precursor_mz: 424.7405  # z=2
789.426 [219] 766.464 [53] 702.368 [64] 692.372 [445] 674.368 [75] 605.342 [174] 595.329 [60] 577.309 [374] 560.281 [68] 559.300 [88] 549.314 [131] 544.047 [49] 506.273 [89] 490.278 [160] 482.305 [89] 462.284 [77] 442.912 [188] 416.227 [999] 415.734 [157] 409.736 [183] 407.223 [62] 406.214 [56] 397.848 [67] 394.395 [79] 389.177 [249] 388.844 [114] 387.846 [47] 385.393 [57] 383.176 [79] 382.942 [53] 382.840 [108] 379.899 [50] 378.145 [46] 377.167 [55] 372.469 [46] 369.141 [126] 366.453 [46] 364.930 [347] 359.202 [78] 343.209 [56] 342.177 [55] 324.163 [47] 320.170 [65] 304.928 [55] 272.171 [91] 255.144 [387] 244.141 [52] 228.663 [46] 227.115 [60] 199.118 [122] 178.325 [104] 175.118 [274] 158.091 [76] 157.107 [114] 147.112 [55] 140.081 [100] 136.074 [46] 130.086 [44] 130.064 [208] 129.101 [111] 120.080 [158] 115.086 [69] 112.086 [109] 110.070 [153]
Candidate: RSVFSPR
Certainty: 0.99
Also possible: -
Mods: none | Formula: C37H61N13O10 | Theoretical neutral mass: 847.4664 Da | Mass error: +0.0 ppm | Explained intensity: 53% | Backbone bonds with an ion: 6 of 6 | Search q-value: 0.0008 | Residues whose order the peaks leave open: none
Matched peaks: precursor-NH3++ (416.227), y6 (692.372), y2-NH3 (255.144), b5 (577.309), y1 (175.118), y5 (605.342), b4 (490.278), imm. F (120.080), precursor-H2O++ (415.734), a5 (549.314), y1-H2O (157.107), imm. R-NH3 (112.086), y2 (272.171), y4 (506.273), b5-H2O (559.300), y3 (359.202), a4 (462.284), y1-NH3 (158.091), b6 (674.368), b5-NH3 (560.281), b2-NH3 (227.115), b3 (343.209), y3-NH3 (342.177), b2 (244.141)

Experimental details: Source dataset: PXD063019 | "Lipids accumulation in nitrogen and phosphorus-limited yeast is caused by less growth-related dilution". Organisms in this study: Yarrowia lipolytica and Rhodotorula toruloides. Recorded for this sample: strain: IFO0880; material: cells; method: label-free data-dependent acquisition, Orbitrap Fusion Lumos. For digestion, trypsin was used. Fragmentation was done with HCD.